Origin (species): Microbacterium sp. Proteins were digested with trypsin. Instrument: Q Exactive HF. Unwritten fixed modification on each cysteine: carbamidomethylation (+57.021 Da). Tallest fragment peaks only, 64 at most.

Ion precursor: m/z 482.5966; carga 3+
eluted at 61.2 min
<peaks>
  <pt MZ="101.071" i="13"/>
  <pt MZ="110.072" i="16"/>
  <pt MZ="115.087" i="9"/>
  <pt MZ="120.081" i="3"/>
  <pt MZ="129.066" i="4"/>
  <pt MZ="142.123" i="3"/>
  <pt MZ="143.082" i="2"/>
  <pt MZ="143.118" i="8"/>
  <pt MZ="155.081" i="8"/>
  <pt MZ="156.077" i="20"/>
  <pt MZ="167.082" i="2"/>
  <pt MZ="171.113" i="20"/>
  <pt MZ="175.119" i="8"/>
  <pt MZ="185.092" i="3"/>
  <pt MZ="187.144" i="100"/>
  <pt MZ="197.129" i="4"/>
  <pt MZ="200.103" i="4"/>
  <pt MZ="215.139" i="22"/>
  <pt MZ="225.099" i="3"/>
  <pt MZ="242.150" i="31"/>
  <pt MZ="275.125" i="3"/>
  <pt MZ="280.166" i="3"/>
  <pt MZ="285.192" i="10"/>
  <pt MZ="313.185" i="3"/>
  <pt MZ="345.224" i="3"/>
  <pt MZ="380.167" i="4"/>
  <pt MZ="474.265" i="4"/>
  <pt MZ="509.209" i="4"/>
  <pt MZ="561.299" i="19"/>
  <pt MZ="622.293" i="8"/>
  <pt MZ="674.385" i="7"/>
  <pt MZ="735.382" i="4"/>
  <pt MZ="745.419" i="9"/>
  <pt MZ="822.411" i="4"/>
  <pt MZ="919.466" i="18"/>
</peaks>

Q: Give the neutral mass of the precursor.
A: Taking the proton mass 1.00728 off the m/z and then multiplying by 3 gives 1444.768 Da.

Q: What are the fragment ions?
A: y1 = 156.077, y3 = 380.167, y4 = 509.209, y5 = 622.293, y6 = 735.382, y7 = 822.411, y8 = 919.466, b2 = 215.139, y2-H2O = 275.125, b2-H2O = 197.129, a2 = 187.144, internal-GA-CO = 101.071, internal-AA-CO = 115.087, internal-GA = 129.066, internal-AA = 143.082, internal-LG-CO = 143.118, internal-PS-H2O = 167.082, internal-LG = 171.113, internal-PS = 185.092, internal-GAA = 200.103, internal-SH = 225.099, internal-LGA = 242.150, internal-LGAA = 313.185, Imm-H = 110.072

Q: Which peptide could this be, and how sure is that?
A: TLLGAAPSLLESHH, 0.99

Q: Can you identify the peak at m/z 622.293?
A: Ion y5 is the peak at m/z 622.293: the last 5 residues (LESHH), charge 1+.

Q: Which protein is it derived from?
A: ABC transporter ATP-binding protein (MLI01_02770, A0A4Y4B3W7, Microbacterium maritypicum), residues 253 to 266.

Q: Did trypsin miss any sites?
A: No site was missed.